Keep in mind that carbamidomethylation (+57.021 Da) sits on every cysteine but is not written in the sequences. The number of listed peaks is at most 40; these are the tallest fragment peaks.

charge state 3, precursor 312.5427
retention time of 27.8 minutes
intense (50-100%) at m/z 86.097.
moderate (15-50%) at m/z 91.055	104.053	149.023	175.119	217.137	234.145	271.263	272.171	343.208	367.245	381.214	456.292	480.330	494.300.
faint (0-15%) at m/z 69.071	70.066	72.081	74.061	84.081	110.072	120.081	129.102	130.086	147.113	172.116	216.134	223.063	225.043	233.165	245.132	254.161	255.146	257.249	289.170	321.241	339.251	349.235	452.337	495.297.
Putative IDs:
- RPLLIAPR [very high, 99%]
Explained intensity: 51%
Backbone bonds with an ion: 6 of 7
Protein: Flavin prenyltransferase UbiX (ubiX, O26011)
Location: 116-123
Precursor neutral mass: 934.606 Da
Marked peaks:
m/z 175.119: y1+
m/z 272.171: y2+
m/z 343.208: y3+
m/z 456.292: y4+
m/z 254.161: b2+
m/z 367.245: b3+
m/z 480.330: b4+
m/z 255.146: y2-NH3+
m/z 349.235: b3-H2O+
m/z 339.251: a3+
m/z 452.337: a4+
m/z 70.066: Imm-P
m/z 86.097: Imm-L/I

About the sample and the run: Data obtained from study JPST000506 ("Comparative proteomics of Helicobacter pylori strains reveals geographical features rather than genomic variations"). Sample details: organism: Helicobacter pylori. Digestion was done with trypsin.